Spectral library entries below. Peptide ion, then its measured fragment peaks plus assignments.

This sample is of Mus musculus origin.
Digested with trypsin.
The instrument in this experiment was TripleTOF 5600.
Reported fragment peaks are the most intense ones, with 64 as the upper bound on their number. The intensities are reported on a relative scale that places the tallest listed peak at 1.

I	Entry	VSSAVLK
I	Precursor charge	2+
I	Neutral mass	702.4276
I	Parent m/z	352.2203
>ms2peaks
129.101	0.038 <y1-H2O>
136.078	0.025
159.110	0.063 <a2>
187.109	0.054 <b2>
213.122	0.021
228.100	0.044 <int(SSA-H2O)>
246.110	0.038 <int(SSA)>
256.141	0.033
258.149	0.044
260.199	0.119 <y2>
317.190	0.050
334.218	0.088
343.225	0.063
345.180	0.071 <b4>
359.263	0.056 <y3>
390.211	0.021
430.283	0.050
444.289	0.027
454.757	0.063
458.282	0.025
490.264	0.025
517.336	0.545 <y5>
518.293	0.013
519.276	0.021
523.304	0.013
533.259	0.013
539.266	0.013
561.326	0.019
568.347	0.076
584.331	0.013
586.351	0.038 <y6-H2O>
589.348	0.025
602.561	0.014
604.366	1.000 <y6>
605.358	0.038
614.364	0.034
704.458	0.038
839.512	0.021
//
Match confidence: 0.90

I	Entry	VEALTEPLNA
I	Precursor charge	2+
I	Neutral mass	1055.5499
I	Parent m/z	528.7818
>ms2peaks
183.142	0.114
187.064	0.226
201.134	0.114
202.131	0.130
204.094	0.226
229.120	0.343 <b2>
234.150	0.114
289.143	0.114
297.173	0.114
300.158	0.114 <b3>
301.220	0.130
369.191	0.172
397.210	0.397 <y4-NH3>
414.243	0.681 <y4>
471.191	0.172
480.229	0.187
494.222	0.188
516.277	0.452
524.298	0.172
526.266	0.172
543.276	0.299 <y5>
556.250	0.455
573.286	0.587
602.336	0.187
623.306	0.172
625.324	0.244 <b6-H2O>
629.290	0.172
643.327	0.397 <b6>
701.375	0.187
740.369	0.172
740.391	0.340 <b7>
757.439	0.114
762.386	0.114
772.440	0.187
787.391	0.114
806.435	0.114
812.420	0.130
835.488	0.229
842.505	0.114
848.451	0.114
849.438	0.090
853.456	0.359 <b8>
867.386	0.114
872.406	0.172
885.451	0.172
916.445	0.230
967.501	0.114 <b9>
997.618	0.114
1031.506	0.229
1038.547	0.172
1055.597	1.000
1263.687	0.172
1281.663	0.193
//
Match confidence: 0.99

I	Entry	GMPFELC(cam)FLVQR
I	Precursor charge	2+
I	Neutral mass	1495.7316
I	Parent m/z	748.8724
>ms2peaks
113.071	0.029
175.123	0.019
217.130	0.182
245.129	0.110 <int(PF)>
258.128	0.023 <a3>
280.111	0.019
286.135	0.019
303.174	0.091 <y2>
346.164	0.020
355.205	0.020
357.166	0.015
374.178	0.140
385.172	0.033
390.213	0.023
402.248	0.134 <y3>
405.179	0.019
421.193	0.043 <int(LC(cam)F)>
431.197	0.028
459.263	0.028
468.270	0.020
486.238	0.024
487.252	0.100
504.310	0.028
515.336	0.086 <y4>
544.263	0.025
562.242	0.072 <b5>
599.317	0.028
647.291	0.042 <int(PFELC(cam))>
652.316	0.019
654.845	1.000 <y10++>
662.399	0.173 <y5>
663.368	0.015
675.320	0.045 <b6>
679.384	0.020
714.423	0.014
731.391	0.014
762.390	0.014
766.398	0.030
794.368	0.029
812.451	0.029
817.341	0.019 <b7-H2O>
822.426	0.346 <y6>
823.444	0.044
835.361	0.020 <b7>
899.412	0.014
907.438	0.024
935.524	0.365 <y7>
936.512	0.019
953.334	0.027
984.508	0.048
1006.499	0.019
1046.560	0.043 <y8-H2O>
1064.549	0.361 <y8>
1065.584	0.023
1081.513	0.015
1095.500	0.023 <b9>
1097.593	0.024
1134.559	0.014
1194.630	0.014
1211.627	0.196 <y9>
1290.668	0.056 <y10-H2O>
1308.677	0.202 <y10>
1309.641	0.019
1638.832	0.032
//
Match confidence: 0.99